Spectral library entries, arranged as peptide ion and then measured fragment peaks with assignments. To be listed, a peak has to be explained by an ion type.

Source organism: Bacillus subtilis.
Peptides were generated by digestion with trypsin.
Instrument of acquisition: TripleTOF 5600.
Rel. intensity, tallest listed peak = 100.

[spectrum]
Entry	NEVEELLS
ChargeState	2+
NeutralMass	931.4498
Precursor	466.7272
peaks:
343.16 <100> [b3],
244.09 <48> [b2],
472.20 <41> [b4],
601.24 <18> [b5],
325.14 <15> [b3-H2O],
573.24 <15> [a5],
697.30 <7> [b6-NH3]
Probability correct: 99%